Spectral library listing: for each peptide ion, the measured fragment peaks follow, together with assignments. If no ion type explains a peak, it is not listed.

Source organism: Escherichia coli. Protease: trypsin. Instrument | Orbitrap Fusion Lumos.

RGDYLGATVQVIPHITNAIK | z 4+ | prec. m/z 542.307
(166.123 6) [y3(2+)]
(173.128 18) [int(TV-28)]
(183.113 9) [int(TV-18)]
(200.139 11) [int(VQ-28)]
(201.123 7) [int(TV)]
(212.103 12) [int(GAT-18)]
(215.139 5) [int(IT)]
(228.134 32) [int(VQ)]
(230.113 6) [int(GAT)]
(235.119 12) [int(PH)]
(260.197 5) [y2]
(311.171 7) [int(TVQ-18)]
(327.202 12) [int(VQV)]
(329.157 34) [b3]
(329.181 14) [int(TVQ)]
(341.218 8) [int(QVI)]
(398.737 10) [y7(2+)]
(408.703 11) [b8-18(2+)]
(428.250 7) [y4-17]
(447.263 52) [y8(2+)]
(492.220 87) [b4]
(503.805 7) [y9(2+)]
(538.054 7) [parent-17(4+)]
(538.302 5) [parent-17(4+) isotope]
(546.324 13) [y5]
(553.340 11) [y10(2+)]
(577.310 13) [a5]
(605.304 25) [b5]
(608.364 14) [y11-18(2+)]
(608.858 29) [y11-17(2+)]
(617.369 12) [y11(2+)]
(634.332 16) [a6]
(659.409 18) [y6]
(662.326 62) [b6]
(666.903 8) [y12(2+)]
(705.367 15) [a7]
(733.363 39) [b7]
(796.468 6) [y7]
(816.399 29) [b8-18]
(834.410 22) [b8]
(893.520 100) [y8]
(1006.603 20) [y9]
(1105.674 10) [y10]
Estimated probability: 99%